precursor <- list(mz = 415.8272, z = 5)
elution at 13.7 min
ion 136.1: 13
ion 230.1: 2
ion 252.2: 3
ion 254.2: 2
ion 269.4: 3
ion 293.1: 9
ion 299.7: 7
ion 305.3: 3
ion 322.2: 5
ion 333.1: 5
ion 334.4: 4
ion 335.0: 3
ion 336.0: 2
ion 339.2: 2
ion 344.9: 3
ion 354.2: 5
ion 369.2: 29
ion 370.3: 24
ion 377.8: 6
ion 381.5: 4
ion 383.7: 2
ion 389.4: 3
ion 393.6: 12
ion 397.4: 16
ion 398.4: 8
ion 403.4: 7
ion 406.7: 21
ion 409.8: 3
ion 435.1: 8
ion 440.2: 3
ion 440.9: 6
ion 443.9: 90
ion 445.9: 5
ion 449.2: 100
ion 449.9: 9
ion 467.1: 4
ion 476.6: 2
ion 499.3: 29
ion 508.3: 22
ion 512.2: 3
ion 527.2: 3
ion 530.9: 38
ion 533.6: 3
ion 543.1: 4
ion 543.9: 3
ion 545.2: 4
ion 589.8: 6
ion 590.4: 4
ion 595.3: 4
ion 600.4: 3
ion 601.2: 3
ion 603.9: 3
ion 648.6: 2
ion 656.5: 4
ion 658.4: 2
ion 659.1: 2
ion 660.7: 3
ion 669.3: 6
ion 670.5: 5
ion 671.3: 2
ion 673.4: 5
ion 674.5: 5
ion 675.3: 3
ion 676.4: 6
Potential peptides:
#1 [+304.2071]-K[+304.2071]C[+57.0215]YEM[+15.9949]ASHLRR | moderate
Neutral mass: 2074.100 Da
What each peak is:
y7^2: 443.9
y8^2: 508.3
y9^3: 393.6
b1^2: 369.2
b2^2: 449.2
b3^2: 530.9
y8-18^2: 499.3
immonium Y: 136.1

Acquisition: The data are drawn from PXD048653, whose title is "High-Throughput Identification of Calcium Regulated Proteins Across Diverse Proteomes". The material is from Homo sapiens. The sample: strain: HEK293T; material: cell lysate, soluble fraction after heating; treatment: thermal gradient 42-62 °C (PISA); fraction: 2. Proteolysis: trypsin. The instrument was Orbitrap Eclipse, and the fragmentation method was CID. MS2 resolution: low (0.5 m/z tolerance).